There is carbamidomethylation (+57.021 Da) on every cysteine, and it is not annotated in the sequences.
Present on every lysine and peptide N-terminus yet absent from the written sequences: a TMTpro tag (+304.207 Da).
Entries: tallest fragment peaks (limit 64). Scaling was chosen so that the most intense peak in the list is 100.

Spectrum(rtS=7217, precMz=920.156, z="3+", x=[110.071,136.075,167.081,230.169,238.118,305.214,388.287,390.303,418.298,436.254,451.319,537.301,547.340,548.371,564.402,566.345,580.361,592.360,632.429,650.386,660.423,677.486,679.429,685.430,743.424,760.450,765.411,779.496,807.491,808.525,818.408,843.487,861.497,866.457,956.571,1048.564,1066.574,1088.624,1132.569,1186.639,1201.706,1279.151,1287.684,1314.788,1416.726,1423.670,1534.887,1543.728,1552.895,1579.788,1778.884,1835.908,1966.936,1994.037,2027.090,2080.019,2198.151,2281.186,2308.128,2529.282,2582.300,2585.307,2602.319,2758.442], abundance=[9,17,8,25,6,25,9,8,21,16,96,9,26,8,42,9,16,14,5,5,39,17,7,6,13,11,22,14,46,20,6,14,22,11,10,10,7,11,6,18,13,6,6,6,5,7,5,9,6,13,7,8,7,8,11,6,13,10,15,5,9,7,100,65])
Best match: no peptide assigned
Measured neutral mass: 2757.446 Da

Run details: Organism: Mus musculus. Sample details: material: chondrocytes; extract: total protein (unenriched); fraction: 11. The protease used was trypsin. Instrument used: Orbitrap Fusion Lumos.